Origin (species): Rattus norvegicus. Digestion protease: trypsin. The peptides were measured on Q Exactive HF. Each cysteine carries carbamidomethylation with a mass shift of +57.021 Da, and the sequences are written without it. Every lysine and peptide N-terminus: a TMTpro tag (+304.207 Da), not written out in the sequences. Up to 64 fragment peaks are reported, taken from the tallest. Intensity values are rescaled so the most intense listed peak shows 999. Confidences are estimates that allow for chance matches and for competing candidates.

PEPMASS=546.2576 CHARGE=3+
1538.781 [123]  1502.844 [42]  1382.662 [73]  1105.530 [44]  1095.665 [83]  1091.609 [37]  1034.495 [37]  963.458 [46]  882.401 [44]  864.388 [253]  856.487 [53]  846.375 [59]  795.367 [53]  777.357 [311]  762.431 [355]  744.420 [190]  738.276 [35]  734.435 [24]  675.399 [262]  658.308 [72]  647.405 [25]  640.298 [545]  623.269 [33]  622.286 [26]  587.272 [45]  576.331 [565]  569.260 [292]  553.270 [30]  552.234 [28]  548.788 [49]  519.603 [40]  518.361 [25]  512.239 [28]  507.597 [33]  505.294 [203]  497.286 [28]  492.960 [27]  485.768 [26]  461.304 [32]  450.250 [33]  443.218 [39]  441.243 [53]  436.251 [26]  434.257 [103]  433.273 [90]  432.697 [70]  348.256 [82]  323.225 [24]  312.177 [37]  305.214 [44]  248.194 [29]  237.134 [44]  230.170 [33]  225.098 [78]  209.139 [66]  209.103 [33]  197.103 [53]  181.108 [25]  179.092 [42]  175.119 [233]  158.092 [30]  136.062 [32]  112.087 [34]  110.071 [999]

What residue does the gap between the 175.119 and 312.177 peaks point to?
Gap 137.058: histidine (H), residue mass 137.059.

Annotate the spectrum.
175.12 = y1 +R, 312.18 = y2 +H, 443.22 = y3 +M, 738.28 = y6 +AGS(ph), 434.26 = b1 +E, 505.29 = b2 +A, 576.33 = b3 +A, 675.40 = b4 +V, 762.43 = b5 +S, 450.25 = b6 2+ +H, 485.77 = b7 2+ +A, 158.09 = y1-NH3, 512.24 = y4-H3PO4, 569.26 = y5-H3PO4, 640.30 = y6-H3PO4, 777.36 = y7-H3PO4, 864.39 = y8-H3PO4, 432.70 = y8-H3PO4 2+, 963.46 = y9-H3PO4, 1034.50 = y10-H3PO4, 1105.53 = y11-H3PO4, 553.27 = y11-H3PO4 2+, 744.42 = b5-H2O, 441.24 = b6-H2O 2+, 548.79 = b9-H3PO4 2+, 647.41 = a4, 734.44 = a5, 181.11 = internal-HA-CO, 197.10 = internal-SH-CO, 209.10 = internal-HA, 225.10 = internal-SH, 110.07 = H immonium, 112.09 = R-NH3 immonium, 305.21 = cleaved tag

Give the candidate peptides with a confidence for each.
* EAAVSHAGS(ph)MHR (secure)

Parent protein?
Nck-associated protein 1 (Nckap1, P55161), residues 329 to 340.

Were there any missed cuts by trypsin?
Missed cleavages: none.

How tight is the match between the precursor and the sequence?
The theoretical m/z is 546.2577, which gives an error of -0.2 ppm.

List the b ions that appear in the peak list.
b1, b2, b3, b4, b5, b6 and b7.